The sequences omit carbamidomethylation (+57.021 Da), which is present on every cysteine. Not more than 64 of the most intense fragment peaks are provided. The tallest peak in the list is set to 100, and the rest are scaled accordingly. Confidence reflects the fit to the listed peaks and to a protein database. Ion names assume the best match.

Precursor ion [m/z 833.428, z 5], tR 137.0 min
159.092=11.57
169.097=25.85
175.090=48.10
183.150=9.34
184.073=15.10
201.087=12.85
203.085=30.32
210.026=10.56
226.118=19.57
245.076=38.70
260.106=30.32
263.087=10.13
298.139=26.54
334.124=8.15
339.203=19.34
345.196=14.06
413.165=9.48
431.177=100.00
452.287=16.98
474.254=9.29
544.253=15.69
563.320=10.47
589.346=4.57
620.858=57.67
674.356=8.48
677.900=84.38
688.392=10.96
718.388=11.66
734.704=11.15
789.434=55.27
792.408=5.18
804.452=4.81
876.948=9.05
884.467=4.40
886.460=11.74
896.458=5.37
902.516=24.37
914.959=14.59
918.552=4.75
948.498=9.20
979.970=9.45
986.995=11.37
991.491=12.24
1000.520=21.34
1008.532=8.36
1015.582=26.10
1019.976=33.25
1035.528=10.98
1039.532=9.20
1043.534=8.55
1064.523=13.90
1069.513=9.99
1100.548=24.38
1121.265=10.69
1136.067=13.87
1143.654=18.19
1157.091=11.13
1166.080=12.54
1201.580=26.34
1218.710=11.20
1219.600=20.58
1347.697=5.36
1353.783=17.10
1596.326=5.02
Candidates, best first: none found

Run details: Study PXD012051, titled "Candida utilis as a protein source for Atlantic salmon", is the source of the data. The sample originates from Salmo salar. Recorded for this sample: material: blood plasma. Enzyme: trypsin. Measurements were performed with Q Exactive as the instrument.